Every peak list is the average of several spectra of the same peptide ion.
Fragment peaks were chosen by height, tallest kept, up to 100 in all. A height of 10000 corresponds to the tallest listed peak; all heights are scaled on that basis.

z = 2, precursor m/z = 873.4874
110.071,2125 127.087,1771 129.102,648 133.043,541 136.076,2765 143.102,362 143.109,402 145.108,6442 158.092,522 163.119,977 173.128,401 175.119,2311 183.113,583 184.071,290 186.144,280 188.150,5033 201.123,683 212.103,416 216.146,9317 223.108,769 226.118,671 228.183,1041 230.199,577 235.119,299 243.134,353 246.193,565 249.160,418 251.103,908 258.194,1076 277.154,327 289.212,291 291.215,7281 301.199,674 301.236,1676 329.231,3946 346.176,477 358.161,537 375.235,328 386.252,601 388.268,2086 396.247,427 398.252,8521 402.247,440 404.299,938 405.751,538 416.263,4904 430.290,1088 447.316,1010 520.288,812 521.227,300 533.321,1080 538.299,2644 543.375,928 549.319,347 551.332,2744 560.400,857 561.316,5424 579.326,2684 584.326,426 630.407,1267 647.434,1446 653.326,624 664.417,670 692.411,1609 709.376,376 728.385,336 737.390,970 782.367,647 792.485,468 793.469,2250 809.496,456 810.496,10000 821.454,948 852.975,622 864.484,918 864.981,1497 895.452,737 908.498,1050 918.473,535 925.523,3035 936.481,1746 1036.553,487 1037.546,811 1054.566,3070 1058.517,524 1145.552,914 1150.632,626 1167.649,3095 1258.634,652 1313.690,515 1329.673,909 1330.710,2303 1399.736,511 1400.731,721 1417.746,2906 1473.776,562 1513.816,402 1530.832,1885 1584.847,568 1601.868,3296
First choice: [iTRAQ4plex]-ALSYLEDYSLRK[iTRAQ4plex]
Estimated probability: 99%
Mods: an iTRAQ 4-plex tag on the N-terminus and an iTRAQ 4-plex tag on K12; Matched intensity: 77%; Cleavages seen: 11 of 11; Stretches of unproven order: none
Assigned peaks: 810.50: y5, 216.15: b1, 398.25: b3-H2O, 291.22: y1, 145.11: cleaved tag, 561.32: b4-H2O, 188.15: a1, 416.26: b3, 329.23: b2, 1167.65: y8, 1054.57: y7, 925.52: y6, 1417.75: y10, 136.08: immonium Y, 551.33: a4, 579.33: b4, 1330.71: y9, 793.47: y5-NH3, 388.27: a3, 1530.83: y11, 936.48: b7, 301.24: a2, 692.41: b5, 864.98: p-NH3(2+), 647.43: y4, 630.41: y4-NH3, 430.29: y2-NH3, 908.50: y6-NH3, 447.32: y2, 821.45: b6, 543.38: y3-NH3, 864.48: p-H2O(2+), 251.10: internal-SY, 560.40: y3, 520.29: internal-YSLR, 1037.55: y7-NH3, 223.11: internal-SY-CO, 1400.73: y10-NH3, 201.12: internal-LS, 664.42: a5, 1150.63: y8-NH3, 183.11: internal-LS-H2O, 358.16: internal-LED, 918.47: b7-H2O, 1313.69: y9-NH3, 1399.74: y10-H2O, 1036.55: y7-H2O, 792.49: y5-H2O, 584.33: y8(2+), 249.16: internal-YL-CO, 1513.82: y11-NH3, 173.13: internal-LS-CO, 709.38: y10(2+), 243.13: internal-LE, 728.39: b11(2+), 277.15: internal-YL, 521.23: internal-YLED

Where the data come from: The biological source of the sample is Plasmodium falciparum. How were the ions fragmented? By HCD.